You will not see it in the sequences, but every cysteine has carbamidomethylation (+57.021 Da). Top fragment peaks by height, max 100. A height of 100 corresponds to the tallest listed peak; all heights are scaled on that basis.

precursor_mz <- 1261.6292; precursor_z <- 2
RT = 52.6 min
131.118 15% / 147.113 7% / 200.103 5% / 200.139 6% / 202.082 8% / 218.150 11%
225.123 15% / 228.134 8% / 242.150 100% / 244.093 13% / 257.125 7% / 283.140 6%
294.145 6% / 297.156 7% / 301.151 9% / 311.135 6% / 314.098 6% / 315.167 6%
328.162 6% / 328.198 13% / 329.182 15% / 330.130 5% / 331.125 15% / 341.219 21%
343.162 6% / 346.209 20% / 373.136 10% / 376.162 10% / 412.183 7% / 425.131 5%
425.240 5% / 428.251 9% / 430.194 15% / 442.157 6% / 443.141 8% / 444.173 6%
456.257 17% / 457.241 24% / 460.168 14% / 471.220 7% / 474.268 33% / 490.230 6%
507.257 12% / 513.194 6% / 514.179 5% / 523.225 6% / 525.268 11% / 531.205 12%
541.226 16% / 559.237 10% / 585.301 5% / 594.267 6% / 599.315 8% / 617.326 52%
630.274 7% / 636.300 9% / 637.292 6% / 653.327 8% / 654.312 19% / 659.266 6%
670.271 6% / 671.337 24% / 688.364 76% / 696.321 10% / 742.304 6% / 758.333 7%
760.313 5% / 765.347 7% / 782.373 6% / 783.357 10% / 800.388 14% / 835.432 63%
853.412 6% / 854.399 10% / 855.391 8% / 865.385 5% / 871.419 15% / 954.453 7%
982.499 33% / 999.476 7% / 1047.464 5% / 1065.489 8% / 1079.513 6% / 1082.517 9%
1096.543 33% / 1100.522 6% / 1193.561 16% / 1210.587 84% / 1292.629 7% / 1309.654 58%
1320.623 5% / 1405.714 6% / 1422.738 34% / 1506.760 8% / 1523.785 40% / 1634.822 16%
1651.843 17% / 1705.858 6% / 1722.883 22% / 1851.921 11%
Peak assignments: [(147.113, "y1"), (218.150, "y2"), (346.209, "y3"), (474.268, "y4"), (617.326, "y5"), (688.364, "y6"), (835.432, "y7"), (982.499, "y8"), (1096.543, "y9"), (1210.587, "y10"), (1309.654, "y11"), (1422.738, "y12"), (1523.785, "y13"), (1651.843, "y14"), (1722.883, "y15"), (1851.921, "y16"), (242.150, "b2"), (341.219, "b3"), (428.251, "b4"), (671.337, "b6"), (871.419, "b8"), (999.476, "b9"), (1100.522, "b10"), (200.139, "y2-18"), (328.198, "y3-18"), (329.182, "y3-17"), (456.257, "y4-18"), (457.241, "y4-17"), (599.315, "y5-18"), (1079.513, "y9-17"), (1193.561, "y10-17"), (1292.629, "y11-17"), (1405.714, "y12-17"), (1506.760, "y13-17"), (1634.822, "y14-17"), (1705.858, "y15-17"), (225.123, "b2-17"), (525.268, "b5-17"), (653.327, "b6-18"), (654.312, "b6-17"), (782.373, "b7-18"), (783.357, "b7-17"), (853.412, "b8-18"), (1082.517, "b10-18"), (200.103, "internal AQ"), (202.082, "internal SN"), (228.134, "internal QV"), (244.093, "internal NE"), (257.125, "internal QQ"), (283.140, "internal VSN-18"), (297.156, "internal QVS-18"), (301.151, "internal VSN"), (315.167, "internal QVS"), (328.162, "internal VNN"), (330.130, "internal EEA"), (331.125, "internal SNE"), (343.162, "internal AE[+14.0157]Q"), (373.136, "internal NEE"), (376.162, "internal NNF"), (430.194, "internal VSNE"), (444.173, "internal NEEA"), (460.168, "internal SNEE"), (471.220, "internal AE[+14.0157]QQ"), (490.230, "internal FAE[+14.0157]Q")]
Call: LQVSNEEAQTLVNNFFAE[+14.0157]QQAK (90%)
Molecular formula: C110H172N30O38
Explained intensity: 81%
Backbone bonds with an ion: 19 of 21
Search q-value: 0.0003
Neutral mass: 2521.244 Da

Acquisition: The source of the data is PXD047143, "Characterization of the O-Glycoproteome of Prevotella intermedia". Taxon: Prevotella intermedia ATCC 25611 = DSM 20706. Experimental condition: strain: ATCC 25611. Enzyme used for proteolysis: trypsin. Spectra were acquired by HCD fragmentation; the instrument was Orbitrap Fusion Lumos.